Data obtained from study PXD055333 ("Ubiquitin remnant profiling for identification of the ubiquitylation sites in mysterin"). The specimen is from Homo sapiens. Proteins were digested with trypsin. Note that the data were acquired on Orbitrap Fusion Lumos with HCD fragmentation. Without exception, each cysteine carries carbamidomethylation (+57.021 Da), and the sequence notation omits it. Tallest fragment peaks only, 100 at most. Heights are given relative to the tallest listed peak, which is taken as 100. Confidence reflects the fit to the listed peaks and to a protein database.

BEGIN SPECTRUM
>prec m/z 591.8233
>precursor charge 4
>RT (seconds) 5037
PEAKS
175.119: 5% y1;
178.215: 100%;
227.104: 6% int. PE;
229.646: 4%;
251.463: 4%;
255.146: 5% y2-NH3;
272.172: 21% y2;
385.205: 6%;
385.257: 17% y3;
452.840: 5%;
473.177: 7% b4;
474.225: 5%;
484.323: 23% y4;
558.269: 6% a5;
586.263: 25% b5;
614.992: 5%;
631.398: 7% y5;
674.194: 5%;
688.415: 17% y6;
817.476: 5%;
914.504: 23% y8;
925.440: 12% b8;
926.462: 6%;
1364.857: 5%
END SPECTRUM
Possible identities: {"YDGHLPIEIK(gg)AVPEGFVIPR": "very high, 99%"}
Molecular formula: C110H170N28O30 | Precursor error: +0.1 ppm | Share of listed intensity explained: 53% | Source protein: Nicotinamide phosphoribosyltransferase (NAMPT, P43490) | Location: 108-127 | Residues the ladder does not order: Y1-H4, P6-E8, I9-V12, P13-E14